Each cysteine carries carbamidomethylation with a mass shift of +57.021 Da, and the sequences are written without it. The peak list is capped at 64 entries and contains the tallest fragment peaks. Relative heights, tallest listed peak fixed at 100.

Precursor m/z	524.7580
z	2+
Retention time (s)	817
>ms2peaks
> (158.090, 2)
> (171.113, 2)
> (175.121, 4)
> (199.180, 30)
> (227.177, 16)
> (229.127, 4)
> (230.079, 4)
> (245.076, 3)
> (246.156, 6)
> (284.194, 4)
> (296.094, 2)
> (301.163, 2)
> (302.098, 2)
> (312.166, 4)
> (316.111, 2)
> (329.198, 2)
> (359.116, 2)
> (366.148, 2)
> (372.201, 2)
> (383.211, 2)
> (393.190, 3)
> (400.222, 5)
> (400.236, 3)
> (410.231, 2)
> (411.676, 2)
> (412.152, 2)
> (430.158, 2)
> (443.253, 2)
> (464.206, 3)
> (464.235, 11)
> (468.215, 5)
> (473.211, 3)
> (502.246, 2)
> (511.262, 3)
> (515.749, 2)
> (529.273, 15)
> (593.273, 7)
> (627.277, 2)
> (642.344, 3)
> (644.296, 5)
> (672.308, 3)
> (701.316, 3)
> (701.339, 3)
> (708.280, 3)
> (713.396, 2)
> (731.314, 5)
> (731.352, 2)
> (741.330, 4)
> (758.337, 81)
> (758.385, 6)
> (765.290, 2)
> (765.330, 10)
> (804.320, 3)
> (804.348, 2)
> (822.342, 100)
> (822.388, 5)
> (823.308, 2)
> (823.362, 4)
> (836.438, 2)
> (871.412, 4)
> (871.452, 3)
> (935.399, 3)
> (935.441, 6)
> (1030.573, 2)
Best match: LLGGDEAM(ox)AR, 99%
Chemical formula: C42H73N13O16S; Cleavages seen: 9 of 9; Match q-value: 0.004; Neutral mass: 1047.501 Da; Termini: one end was not made by the enzyme; Order taken from the database: none
Annotation:
158.090  y1-NH3
171.113  int LG
175.121  y1
199.180  a2
227.177  b2
229.127  y2-NH3
230.079  int GGD
245.076  int DE
246.156  y2
284.194  b3
302.098  int GDE
316.111  int DEA
329.198  y3-CH4SO
359.116  int GGDE
393.190  y3
400.236  y4-CH4SO
411.676  y8^2
464.235  y4
468.215  y9^2
515.749  prec-H2O^2
529.273  y5-CH4SO
593.273  y5
644.296  y6-CH4SO
701.316  y7-CH4SO
708.280  y6
758.337  y8-CH4SO
765.330  y7
804.320  y8-H2O
822.342  y8
935.441  y9

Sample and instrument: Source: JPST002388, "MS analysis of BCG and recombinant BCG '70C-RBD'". Recorded for this sample: organism: Mycobacterium bovis BCG; medium: Sauton medium; extract: SDS-PAGE gel band, in-gel trypsin digest. Cleaved with trypsin. Source instrument: TripleTOF 5600.